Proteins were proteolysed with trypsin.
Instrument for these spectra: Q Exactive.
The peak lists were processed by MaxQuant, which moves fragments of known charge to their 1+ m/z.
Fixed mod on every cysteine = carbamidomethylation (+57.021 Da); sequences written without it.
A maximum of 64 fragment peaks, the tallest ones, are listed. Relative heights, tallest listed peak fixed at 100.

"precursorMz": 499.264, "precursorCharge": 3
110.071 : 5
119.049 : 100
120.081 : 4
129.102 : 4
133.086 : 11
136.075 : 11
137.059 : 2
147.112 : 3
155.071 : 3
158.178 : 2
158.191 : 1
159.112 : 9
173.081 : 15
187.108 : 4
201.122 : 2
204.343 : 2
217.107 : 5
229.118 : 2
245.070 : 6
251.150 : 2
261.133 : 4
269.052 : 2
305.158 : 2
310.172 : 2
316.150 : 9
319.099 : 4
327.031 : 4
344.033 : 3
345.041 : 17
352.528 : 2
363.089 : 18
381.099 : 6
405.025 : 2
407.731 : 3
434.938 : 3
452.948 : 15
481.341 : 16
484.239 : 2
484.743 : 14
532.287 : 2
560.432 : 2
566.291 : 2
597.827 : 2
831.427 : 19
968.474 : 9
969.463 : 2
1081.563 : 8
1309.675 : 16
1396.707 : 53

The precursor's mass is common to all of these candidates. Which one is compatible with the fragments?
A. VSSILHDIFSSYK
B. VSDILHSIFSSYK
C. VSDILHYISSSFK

Answer: B
Counting the matched b and y ions gives 6 for A, 11 for B and 9 for C.

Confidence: 99%
Peak annotations:
H immonium 110.07
F immonium 120.08
y1-H2O 129.10
Y immonium 136.08
y1 147.11
a2 159.11
b2 187.11
y2 310.17
SDI internal 316.15
y4 484.24
y8++ 484.74
y9-H2O++ 532.29
y10++ 597.83
y7 831.43
y8 968.47
y9 1081.56
y11 1309.68
y12 1396.71